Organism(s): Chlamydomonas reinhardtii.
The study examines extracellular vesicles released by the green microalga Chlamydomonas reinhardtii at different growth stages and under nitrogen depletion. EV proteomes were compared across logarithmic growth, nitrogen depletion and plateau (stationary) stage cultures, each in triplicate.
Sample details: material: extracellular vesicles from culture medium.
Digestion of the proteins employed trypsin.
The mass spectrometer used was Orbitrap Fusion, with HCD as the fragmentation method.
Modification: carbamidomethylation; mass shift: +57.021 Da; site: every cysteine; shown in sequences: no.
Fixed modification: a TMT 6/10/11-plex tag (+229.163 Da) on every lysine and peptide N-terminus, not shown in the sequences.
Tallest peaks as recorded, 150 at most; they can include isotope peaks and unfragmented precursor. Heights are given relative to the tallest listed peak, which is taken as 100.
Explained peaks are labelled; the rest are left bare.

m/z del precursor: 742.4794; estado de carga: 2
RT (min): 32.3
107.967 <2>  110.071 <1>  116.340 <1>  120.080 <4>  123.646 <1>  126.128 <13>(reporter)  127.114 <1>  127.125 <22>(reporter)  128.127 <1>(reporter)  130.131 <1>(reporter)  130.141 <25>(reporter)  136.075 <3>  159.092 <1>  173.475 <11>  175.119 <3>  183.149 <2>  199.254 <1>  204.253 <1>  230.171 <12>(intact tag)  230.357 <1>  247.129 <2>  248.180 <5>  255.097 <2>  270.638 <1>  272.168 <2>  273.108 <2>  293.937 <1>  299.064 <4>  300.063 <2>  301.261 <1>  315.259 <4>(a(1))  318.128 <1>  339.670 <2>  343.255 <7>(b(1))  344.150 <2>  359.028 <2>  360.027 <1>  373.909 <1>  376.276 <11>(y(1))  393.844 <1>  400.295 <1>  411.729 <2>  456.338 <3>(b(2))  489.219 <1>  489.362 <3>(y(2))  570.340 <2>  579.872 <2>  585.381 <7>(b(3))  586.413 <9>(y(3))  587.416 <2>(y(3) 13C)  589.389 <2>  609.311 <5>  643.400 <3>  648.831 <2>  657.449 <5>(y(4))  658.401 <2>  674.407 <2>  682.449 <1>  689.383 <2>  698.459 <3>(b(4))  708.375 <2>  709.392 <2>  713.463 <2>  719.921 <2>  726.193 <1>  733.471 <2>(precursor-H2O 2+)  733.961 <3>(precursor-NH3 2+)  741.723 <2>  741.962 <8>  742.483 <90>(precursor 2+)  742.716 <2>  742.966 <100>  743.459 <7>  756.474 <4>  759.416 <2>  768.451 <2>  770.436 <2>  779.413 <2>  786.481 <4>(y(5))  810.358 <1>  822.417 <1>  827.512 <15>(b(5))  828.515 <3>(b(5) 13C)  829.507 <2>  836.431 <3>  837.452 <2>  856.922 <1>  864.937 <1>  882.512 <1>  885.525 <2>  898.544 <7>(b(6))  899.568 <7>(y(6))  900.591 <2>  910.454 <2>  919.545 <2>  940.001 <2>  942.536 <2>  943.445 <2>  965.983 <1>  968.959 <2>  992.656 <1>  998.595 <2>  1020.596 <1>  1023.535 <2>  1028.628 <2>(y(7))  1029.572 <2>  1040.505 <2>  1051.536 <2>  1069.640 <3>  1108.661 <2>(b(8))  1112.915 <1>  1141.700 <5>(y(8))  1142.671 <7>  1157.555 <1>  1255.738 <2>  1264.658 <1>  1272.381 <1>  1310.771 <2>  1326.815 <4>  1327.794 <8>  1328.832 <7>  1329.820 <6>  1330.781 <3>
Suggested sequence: LLELEAPIK [0.99]
Formula: C64[13C]8H124N12[15N]2O18
Calculated monoisotopic mass: 1482.9427 Da
Explained intensity: 46%
Bond coverage: 8 of 8
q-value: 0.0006
Organism: Chlamydomonas reinhardtii
Observed mass: 1482.944 Da
Termini: one end was not made by the enzyme
Residues the ladder does not order: none